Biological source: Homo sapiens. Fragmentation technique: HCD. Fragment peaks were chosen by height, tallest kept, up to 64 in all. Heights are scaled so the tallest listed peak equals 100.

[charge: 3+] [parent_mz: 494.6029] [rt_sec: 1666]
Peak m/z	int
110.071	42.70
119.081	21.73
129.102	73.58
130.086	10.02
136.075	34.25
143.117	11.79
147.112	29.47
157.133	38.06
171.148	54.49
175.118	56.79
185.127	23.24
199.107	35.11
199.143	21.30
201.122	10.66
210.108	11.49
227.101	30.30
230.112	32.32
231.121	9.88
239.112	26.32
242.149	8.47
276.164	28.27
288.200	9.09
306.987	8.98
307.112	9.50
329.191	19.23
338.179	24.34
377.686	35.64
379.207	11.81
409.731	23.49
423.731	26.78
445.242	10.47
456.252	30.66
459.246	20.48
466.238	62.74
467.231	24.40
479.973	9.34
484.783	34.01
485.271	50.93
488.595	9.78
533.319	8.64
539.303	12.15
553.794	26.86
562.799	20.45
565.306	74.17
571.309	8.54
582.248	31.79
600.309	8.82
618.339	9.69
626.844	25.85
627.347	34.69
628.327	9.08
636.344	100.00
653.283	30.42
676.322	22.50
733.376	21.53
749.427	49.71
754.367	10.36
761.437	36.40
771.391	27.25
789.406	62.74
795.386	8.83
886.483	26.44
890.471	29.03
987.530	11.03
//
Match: TQKHTHLAVSFGR - 0.99
Formula: C65H104N22O18 | Calculated mass: 1480.7899 Da | Error: -2.0 ppm | Share of listed intensity explained: 38% | Backbone bonds with an ion: 10 of 12 | Order not shown by the fragments: T1-Q2, F11-G12
Explained peaks:
- 175.118: y1
- 379.207: y3
- 466.238: y4
- 565.306: y5
- 636.344: y6
- 749.427: y7
- 886.483: y8
- 987.530: y9
- 562.799: y10²⁺
- 626.844: y11²⁺
- 230.112: b2
- 733.376: b6
- 423.731: b7²⁺
- 459.246: b8²⁺
- 618.339: y6-H2O
- 553.794: y10-H2O²⁺
- 488.595: parent-H2O³⁺
- 110.071: immonium H
- 627.347: y11²⁺ 13C